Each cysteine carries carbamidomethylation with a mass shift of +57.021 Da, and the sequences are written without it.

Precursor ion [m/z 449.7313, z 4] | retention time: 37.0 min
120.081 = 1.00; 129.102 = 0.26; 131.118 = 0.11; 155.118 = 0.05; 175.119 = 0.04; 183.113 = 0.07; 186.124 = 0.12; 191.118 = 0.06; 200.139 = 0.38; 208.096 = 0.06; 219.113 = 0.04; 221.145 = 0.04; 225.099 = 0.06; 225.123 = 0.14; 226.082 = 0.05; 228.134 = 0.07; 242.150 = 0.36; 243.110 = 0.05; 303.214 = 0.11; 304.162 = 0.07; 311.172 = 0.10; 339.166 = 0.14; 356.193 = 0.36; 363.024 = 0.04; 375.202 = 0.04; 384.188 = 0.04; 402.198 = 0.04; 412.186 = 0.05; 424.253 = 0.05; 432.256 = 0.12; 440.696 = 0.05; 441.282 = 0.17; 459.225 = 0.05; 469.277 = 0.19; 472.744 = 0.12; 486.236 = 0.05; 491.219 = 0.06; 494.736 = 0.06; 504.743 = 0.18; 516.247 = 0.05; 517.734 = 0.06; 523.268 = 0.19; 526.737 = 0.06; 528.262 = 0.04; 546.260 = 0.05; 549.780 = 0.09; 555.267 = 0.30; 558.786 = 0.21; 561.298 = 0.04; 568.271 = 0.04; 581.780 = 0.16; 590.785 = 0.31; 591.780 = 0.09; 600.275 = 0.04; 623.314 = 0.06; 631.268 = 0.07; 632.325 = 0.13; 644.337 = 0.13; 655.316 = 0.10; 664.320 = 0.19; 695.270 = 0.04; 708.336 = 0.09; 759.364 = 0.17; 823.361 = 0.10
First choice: LQNIFATGKDM(+15.99)EERK (99%)
PTMs: oxidation on M11
Formula: C76H126N22O26S
Source protein: UPF0193 protein EVG1 (C22orf23, Q9BZE7)
Species: Homo sapiens
Order taken from the database: L1-Q2, G8-K9, R14-K15
Marked peaks:
120.081 = 1.00 immonium F; 129.102 = 0.26 y1-H2O; 131.118 = 0.11 ?; 155.118 = 0.05 ?; 175.119 = 0.04 ?; 183.113 = 0.07 ?; 186.124 = 0.12 internal GK; 191.118 = 0.06 internal FA-CO; 200.139 = 0.38 internal NI-CO; 208.096 = 0.06 ?; 219.113 = 0.04 internal FA; 221.145 = 0.04 ?; 225.099 = 0.06 ?; 225.123 = 0.14 b2-NH3; 226.082 = 0.05 ?; 228.134 = 0.07 internal NI; 242.150 = 0.36 b2; 243.110 = 0.05 internal QN; 303.214 = 0.11 y2; 304.162 = 0.07 ?; 311.172 = 0.10 ?; 339.166 = 0.14 b3-NH3; 356.193 = 0.36 b3; 363.024 = 0.04 ?; 375.202 = 0.04 internal NIF; 384.188 = 0.04 ?; 402.198 = 0.04 internal TGKD; 412.186 = 0.05 y6^2; 424.253 = 0.05 ?; 432.256 = 0.12 y3; 440.696 = 0.05 ?; 441.282 = 0.17 a4; 459.225 = 0.05 ?; 469.277 = 0.19 b4; 472.744 = 0.12 y8-CH4SO^2; 486.236 = 0.05 ?; 491.219 = 0.06 ?; 494.736 = 0.06 ?; 504.743 = 0.18 y8^2; 516.247 = 0.05 ?; 517.734 = 0.06 ?; 523.268 = 0.19 y9-CH4SO^2; 526.737 = 0.06 ?; 528.262 = 0.04 ?; 546.260 = 0.05 y9-H2O^2; 549.780 = 0.09 ?; 555.267 = 0.30 y9^2; 558.786 = 0.21 y10-CH4SO^2; 561.298 = 0.04 y4; 568.271 = 0.04 ?; 581.780 = 0.16 y10-H2O^2; 590.785 = 0.31 y10^2; 591.780 = 0.09 ?; 600.275 = 0.04 ?; 623.314 = 0.06 ?; 631.268 = 0.07 ?; 632.325 = 0.13 ?; 644.337 = 0.13 y5-CH4SO; 655.316 = 0.10 y11-H2O^2; 664.320 = 0.19 y11^2; 695.270 = 0.04 ?; 708.336 = 0.09 y5; 759.364 = 0.17 y6-CH4SO; 823.361 = 0.10 y6

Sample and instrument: The biological source of the sample is Homo sapiens. The digest was prepared with trypsin. How were the ions fragmented? By HCD.